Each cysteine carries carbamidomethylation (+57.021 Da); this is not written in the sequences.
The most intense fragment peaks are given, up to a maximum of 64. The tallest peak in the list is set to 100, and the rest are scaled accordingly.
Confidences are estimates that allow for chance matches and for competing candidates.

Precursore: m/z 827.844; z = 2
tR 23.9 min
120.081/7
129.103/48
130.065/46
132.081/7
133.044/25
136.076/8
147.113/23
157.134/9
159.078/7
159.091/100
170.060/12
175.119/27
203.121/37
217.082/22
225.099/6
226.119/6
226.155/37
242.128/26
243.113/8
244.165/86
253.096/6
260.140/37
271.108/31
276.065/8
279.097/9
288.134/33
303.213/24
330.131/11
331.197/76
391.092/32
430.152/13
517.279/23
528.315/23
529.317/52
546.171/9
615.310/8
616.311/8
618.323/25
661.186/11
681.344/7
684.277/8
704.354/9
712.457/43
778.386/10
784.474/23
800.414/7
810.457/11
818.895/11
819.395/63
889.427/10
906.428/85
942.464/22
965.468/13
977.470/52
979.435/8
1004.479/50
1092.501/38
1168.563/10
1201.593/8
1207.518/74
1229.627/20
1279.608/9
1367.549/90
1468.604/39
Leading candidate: WTCDDASSNTWSPK, probability 99%
Monoisotopic mass: 1653.6729 Da
From protein: Protein SEC13 homolog (SEC13, P55735)
Protein's organism: Homo sapiens
Neutral mass: 1653.673 Da
Fragment assignments: 129.103 is y1-18, 133.044 is imm. C(cam), 147.113 is y1, 159.091 is imm. W, 226.155 is y2-18, 244.165 is y2, 260.140 is a2, 276.065 is internal CD, 288.134 is b2, 331.197 is y3, 391.092 is internal CDD, 430.152 is b3-18, 517.279 is y4, 618.323 is y5, 684.277 is y12^2+, 819.395 is y7, 906.428 is y8, 977.470 is y9, 1092.501 is y10, 1207.518 is y11, 1367.549 is y12, 1468.604 is y13

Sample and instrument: The material is from Homo sapiens. Ion dissociation was performed by HCD.